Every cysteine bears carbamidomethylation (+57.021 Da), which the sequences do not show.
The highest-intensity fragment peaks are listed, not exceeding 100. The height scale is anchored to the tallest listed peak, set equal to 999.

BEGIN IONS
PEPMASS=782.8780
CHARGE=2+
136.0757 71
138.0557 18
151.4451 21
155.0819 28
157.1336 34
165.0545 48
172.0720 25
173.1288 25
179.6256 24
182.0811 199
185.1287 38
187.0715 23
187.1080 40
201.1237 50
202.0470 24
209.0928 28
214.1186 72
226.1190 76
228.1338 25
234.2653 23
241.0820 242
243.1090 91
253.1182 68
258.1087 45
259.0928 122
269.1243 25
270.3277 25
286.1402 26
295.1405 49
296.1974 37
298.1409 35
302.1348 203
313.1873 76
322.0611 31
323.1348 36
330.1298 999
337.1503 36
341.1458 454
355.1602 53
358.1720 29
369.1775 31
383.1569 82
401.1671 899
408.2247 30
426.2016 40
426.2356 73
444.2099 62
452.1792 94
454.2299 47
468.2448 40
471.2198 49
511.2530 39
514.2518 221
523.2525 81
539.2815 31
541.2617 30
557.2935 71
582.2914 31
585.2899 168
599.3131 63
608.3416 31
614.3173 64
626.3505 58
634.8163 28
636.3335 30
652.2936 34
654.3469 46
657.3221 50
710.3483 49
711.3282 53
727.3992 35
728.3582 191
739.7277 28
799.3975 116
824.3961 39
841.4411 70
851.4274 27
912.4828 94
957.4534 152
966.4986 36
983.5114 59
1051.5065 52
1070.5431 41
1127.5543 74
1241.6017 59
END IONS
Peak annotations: 182.0811 (y1), 253.1182 (y2), 851.4274 (y8), 1051.5065 (y10), 259.0928 (b2), 330.1298 (b3), 401.1671 (b4), 514.2518 (b5), 585.2899 (b6), 957.4534 (b9), 1070.5431 (b10), 1127.5543 (b11), 1241.6017 (b12), 241.0820 (b2-H2O), 383.1569 (b4-H2O), 302.1348 (a3), 557.2935 (a6), 157.1336 (internal AI-CO), 172.0720 (internal GN), 185.1287 (internal AI), 187.0715 (internal DA), 243.1090 (internal GNA), 258.1087 (internal DAA), 286.1402 (internal DLG), 444.2099 (internal AEKD), 136.0757 (imm. Y)
Best match: [Acetyl]-TDAAIAEKDLGNAAY [very high]
Formula: C67H105N17O26
Error: -0.1 ppm
Backbone bonds with an ion: 12 of 14
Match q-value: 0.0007
Source protein: Stress-induced-phosphoprotein 1 (sti-1, O16259)
Protein positions: 2-16
Taxon: Caenorhabditis elegans
Observed mass: 1563.741 Da
Residues the ladder does not order: T1-D2, K8-D9

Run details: The sample was sourced from Caenorhabditis elegans. Experimental condition: strain: syp-4::ha(ie29); gfp::cosa-1(meIs8); genotype: HA-tagged SYP-4, GFP-tagged COSA-1; material: meiotic nuclei from germline; time: young adult (48 hours after L1); medium: peptone-enriched nematode growth medium with E. coli OP50; treatment: bait: anti-HA antibody (SYP-4::HA); extract: anti-HA immunoprecipitation, in-gel digestion. Proteolysis was carried out with chymotrypsin.